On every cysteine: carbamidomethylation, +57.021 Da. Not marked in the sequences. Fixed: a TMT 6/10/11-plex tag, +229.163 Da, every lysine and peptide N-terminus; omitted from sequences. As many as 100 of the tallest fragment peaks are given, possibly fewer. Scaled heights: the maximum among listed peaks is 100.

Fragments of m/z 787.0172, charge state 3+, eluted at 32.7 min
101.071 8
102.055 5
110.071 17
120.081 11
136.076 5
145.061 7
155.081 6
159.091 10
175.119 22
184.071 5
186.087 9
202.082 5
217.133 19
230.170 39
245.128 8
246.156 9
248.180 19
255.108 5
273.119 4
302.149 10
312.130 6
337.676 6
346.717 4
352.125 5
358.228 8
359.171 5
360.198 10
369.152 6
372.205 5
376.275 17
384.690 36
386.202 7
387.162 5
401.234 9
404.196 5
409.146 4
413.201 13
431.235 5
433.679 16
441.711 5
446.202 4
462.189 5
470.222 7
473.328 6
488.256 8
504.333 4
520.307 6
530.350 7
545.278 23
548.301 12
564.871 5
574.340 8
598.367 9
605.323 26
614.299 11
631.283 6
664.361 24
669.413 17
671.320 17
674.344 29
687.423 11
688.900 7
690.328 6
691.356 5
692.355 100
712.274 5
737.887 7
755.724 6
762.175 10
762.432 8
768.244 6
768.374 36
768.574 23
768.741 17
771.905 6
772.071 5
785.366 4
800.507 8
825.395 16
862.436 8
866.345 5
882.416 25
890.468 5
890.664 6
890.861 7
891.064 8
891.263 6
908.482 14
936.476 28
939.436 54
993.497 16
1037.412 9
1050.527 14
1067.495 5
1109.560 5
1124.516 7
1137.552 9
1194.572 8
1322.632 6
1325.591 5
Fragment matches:
692.355  b5
939.436  y12-H3PO4
230.170  cleaved tag
384.690  y9-H3PO4 2+
768.374  y9-H3PO4
674.344  b5-H2O
936.476  b7
605.323  b4
882.416  y11-H3PO4
664.361  a5
545.278  y6
175.119  y1
217.133  int(PF-CO)
671.320  y8-H3PO4
993.497  b8
433.679  y9 2+
825.395  y10-H3PO4
1050.527  b9
908.482  a7
413.201  y10-H3PO4 2+
548.301  b3
614.299  y7-H3PO4
120.081  imm. F
302.149  int(PFG)
360.198  y3
401.234  b2
246.156  y2
186.087  int(GQ)
1037.412  y12
1137.552  b10
488.256  y5
101.071  imm. Q
245.128  int(PF)
1194.572  b11
470.222  y12-H3PO4 2+
145.061  int(GS)
1124.516  y14-H3PO4
155.081  int(GP)
1322.632  b12
520.307  a3
359.171  int(PFGG)
1067.495  y13-H3PO4
866.345  y9
184.071  int(GGS-H2O)
431.235  y4
712.274  y7
255.108  int(SGQ-H2O)
441.711  y11-H3PO4 2+
202.082  int(GGS)
1325.591  y17-H3PO4
1109.560  a10
462.189  y10 2+
273.119  int(SGQ)
785.366  y19-H3PO4 2+
446.202  int(PFGGS)
Peptide call: GNFGSPFGGSGQGGGPGS[Phospho]GGANAR
Estimated confidence: high, 99%
Alternative assignments: none in contention
Modified residues: phosphorylation on S18
Molecular formula: C92[13C]4H145N31[15N]O36P
Calculated mass: 2358.0341 Da
Bond coverage: 19 of 23
Protein: Heterogeneous nuclear ribonucleoprotein M (hnrnpm, F1R2E0)
Position in protein: 612-635
Species: Danio rerio
Neutral mass: 2358.030 Da
Order not shown by the fragments: G1-N2, P6-F7, P16-G17

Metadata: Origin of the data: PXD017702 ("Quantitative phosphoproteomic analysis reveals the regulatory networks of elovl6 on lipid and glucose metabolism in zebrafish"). The biological source of the sample is Danio rerio. Sample conditions: material: liver; extract: IMAC phosphopeptide enrichment; tmt mix: wild type and elovl6 knockout livers. The sample was digested using trypsin. Data were collected with HCD fragmentation on Q Exactive Plus.